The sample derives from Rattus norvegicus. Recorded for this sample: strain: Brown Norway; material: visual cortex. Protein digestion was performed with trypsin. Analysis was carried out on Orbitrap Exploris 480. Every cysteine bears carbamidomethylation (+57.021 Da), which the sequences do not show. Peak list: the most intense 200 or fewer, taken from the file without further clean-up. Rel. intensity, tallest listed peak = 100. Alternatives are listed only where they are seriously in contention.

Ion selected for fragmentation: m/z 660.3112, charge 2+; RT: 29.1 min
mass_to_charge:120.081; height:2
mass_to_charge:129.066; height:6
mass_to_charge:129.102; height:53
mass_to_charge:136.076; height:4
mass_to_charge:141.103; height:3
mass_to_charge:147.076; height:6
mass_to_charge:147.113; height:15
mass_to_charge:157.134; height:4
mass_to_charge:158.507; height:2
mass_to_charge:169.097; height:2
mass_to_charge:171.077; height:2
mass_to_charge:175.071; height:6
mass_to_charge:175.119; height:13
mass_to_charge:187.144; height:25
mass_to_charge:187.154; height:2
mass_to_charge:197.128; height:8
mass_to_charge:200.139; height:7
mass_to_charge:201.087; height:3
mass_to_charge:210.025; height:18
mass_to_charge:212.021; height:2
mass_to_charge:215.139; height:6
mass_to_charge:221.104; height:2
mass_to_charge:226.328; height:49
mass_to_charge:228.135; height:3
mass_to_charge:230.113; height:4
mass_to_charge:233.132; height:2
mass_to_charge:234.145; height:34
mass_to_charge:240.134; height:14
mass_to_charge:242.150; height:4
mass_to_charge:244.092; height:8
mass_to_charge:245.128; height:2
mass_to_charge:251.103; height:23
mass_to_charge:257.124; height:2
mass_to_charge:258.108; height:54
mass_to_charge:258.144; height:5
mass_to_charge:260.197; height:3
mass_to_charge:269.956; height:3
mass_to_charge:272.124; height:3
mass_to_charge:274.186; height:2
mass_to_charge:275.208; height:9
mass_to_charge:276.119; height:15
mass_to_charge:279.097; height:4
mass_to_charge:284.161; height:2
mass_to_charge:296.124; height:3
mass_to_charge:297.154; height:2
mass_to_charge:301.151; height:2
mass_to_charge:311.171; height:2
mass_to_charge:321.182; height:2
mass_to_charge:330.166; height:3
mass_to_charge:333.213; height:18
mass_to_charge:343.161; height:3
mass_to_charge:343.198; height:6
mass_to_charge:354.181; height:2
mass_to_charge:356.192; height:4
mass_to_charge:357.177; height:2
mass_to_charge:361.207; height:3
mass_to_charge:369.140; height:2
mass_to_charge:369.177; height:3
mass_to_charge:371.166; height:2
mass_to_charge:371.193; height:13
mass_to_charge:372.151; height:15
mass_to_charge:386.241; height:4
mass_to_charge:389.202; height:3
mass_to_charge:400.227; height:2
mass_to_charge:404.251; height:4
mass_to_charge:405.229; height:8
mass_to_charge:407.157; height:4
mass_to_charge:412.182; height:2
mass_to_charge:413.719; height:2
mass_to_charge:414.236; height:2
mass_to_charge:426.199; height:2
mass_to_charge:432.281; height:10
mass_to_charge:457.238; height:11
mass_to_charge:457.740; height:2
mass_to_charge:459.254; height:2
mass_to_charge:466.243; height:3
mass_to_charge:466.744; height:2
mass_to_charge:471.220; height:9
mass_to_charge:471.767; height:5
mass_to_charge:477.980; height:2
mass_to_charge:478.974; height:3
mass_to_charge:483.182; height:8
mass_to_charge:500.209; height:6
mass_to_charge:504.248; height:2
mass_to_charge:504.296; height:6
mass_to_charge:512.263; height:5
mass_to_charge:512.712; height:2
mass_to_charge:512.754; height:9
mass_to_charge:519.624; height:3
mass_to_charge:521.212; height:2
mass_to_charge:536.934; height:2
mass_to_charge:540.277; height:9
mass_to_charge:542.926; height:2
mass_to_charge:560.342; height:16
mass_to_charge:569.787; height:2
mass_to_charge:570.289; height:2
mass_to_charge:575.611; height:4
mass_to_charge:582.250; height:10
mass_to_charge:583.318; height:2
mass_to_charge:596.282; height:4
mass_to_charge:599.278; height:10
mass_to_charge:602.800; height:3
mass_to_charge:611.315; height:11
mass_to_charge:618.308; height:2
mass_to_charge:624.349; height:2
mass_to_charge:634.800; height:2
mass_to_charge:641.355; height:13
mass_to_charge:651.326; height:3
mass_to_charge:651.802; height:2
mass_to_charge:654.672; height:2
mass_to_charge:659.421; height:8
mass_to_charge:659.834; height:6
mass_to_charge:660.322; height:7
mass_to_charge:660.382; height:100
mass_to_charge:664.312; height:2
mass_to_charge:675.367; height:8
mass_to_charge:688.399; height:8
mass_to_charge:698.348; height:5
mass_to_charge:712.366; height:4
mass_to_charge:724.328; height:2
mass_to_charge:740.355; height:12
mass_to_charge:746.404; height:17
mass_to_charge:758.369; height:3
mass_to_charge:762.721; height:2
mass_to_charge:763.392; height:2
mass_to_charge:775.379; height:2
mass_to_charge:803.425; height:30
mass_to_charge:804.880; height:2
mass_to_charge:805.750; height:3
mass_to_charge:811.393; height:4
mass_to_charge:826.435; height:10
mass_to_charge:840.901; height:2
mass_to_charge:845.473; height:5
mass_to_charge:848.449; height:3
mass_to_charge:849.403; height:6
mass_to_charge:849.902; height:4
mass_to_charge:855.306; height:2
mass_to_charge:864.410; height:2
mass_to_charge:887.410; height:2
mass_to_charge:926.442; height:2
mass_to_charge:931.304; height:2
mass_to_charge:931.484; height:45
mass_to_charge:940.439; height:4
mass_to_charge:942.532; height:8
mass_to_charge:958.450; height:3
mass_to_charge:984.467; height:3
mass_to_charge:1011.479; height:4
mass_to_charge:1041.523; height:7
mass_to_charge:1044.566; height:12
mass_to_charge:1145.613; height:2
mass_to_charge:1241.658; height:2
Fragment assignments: 136.076 -> imm Y, 175.119 -> y1+, 251.103 -> a2+, 274.186 -> y2+, 279.097 -> b2+, 321.182 -> y5++, 405.229 -> y3+, 407.157 -> b3+, 413.719 -> y7++, 457.238 -> y8++, 457.740 -> y8++ 13C, 504.296 -> y4+, 512.263 -> y9-H2O++, 512.754 -> y9-NH3++, 602.800 -> y10++, 641.355 -> y5+, 651.802 -> prec-NH3++, 826.435 -> y7+, 1041.523 -> y9+
Potential peptides: {"DYQSGQHVMVR": "probable"}
Chemical formula: C55H86N18O18S; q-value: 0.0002; From protein: Vesicle-fusing ATPase (Nsf, Q9QUL6); Protein's organism: Rattus norvegicus; Neutral mass: 1318.608 Da
Apparently also in the isolation window: SSTIQDQQVVSK, charge 2, m/z 660.34; its peaks: 147.113 -> y1+, 175.071 -> b2+, 234.145 -> y2+, 276.119 -> b3+, 333.213 -> y3+, 389.202 -> b4+, 432.281 -> y4+, 560.342 -> y5+, 688.399 -> y6+, 803.425 -> y7+, 931.484 -> y8+, 1044.566 -> y9+, 1145.613 -> y10+